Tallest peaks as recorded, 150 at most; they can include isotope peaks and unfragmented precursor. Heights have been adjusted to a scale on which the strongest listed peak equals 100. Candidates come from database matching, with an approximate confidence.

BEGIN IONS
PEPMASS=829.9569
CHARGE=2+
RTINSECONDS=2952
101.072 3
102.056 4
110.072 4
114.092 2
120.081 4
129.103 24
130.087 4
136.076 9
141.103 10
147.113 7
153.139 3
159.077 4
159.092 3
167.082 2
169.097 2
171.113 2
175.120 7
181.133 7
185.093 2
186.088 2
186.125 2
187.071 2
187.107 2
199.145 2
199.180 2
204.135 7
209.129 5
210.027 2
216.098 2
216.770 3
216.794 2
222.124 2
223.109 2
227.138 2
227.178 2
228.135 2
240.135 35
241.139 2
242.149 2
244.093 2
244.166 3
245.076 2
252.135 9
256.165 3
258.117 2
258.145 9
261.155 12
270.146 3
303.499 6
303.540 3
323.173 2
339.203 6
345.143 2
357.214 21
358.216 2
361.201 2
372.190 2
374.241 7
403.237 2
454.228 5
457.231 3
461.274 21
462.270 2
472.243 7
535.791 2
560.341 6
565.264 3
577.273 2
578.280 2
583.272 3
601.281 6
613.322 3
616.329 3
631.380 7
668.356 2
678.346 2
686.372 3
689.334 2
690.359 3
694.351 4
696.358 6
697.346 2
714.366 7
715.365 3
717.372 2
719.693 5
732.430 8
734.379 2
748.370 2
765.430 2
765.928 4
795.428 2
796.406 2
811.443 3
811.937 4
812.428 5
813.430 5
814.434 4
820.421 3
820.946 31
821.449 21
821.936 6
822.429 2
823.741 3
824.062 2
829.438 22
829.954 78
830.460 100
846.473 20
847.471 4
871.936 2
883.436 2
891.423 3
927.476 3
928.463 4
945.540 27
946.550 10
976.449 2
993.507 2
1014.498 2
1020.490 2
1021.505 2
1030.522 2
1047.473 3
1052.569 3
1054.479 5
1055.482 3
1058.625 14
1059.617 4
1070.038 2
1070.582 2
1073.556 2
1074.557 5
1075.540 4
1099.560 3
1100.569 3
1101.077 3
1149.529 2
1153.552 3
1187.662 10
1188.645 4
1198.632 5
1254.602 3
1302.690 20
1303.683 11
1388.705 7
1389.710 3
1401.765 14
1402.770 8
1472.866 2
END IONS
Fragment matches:
830.460 → prec 2+ M+1
829.954 → prec 2+
240.135 → b(2)-H2O
820.946 → prec-H2O 2+
945.540 → y(10)
129.103 → y(1)-H2O
821.449 → prec-H2O 2+ M+1
461.274 → y(5)
357.214 → b(3)
846.473 → y(9)
1302.690 → y(13)
1401.765 → y(14)
1058.625 → y(11)
261.155 → y(3)
1303.683 → y(13) M+1
1187.662 → y(12)
946.550 → y(10) M+1
258.145 → b(2)
1402.770 → y(14) M+1
732.430 → y(8)
147.113 → y(1)
631.380 → y(7)
714.366 → b(6)
472.243 → b(4)
374.241 → y(4)
204.135 → y(2)
339.203 → b(3)-H2O
696.358 → b(6)-H2O
560.341 → y(6)
601.281 → b(5)
454.228 → b(4)-H2O
1198.632 → b(11)
847.471 → y(9) M+1
765.928 → y(15) 2+ M+1
102.056 → a(1)
130.087 → y(1)-NH3
583.272 → b(5)-H2O
686.372 → a(6)
715.365 → b(6) M+1
927.476 → b(8)
1099.560 → b(10)
1100.569 → b(10) M+1
457.231 → VDEI internal
765.430 → y(15) 2+
795.428 → b(7)-H2O
697.346 → b(6)-NH3
228.135 → LGG internal
796.406 → b(7)-NH3
358.216 → b(3) M+1
171.113 → AV internal
241.139 → b(2)-H2O M+1
186.125 → y(2)-H2O
245.076 → DE internal
216.098 → NT internal
187.107 → y(2)-NH3
Interpretation: EKVDEIVNTAVSLGGK - 99%
Mods: none
Molecular formula: C71H123N19O26
Monoisotopic mass: 1657.8887 Da
Precursor error: +6.4 ppm
Share of listed intensity explained: 67%
Backbone bonds with an ion: 15 of 15
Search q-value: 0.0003

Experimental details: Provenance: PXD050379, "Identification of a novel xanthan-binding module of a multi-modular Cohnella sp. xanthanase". The origin of the sample is Cohnella sp. Conditions of this sample: strain: 56 VKM B-36720; genome: JAZDQE000000000; material: culture supernatant (secretome); extract: in-gel tryptic digest. Proteins were proteolysed with trypsin. Acquired on Q Exactive HF with HCD.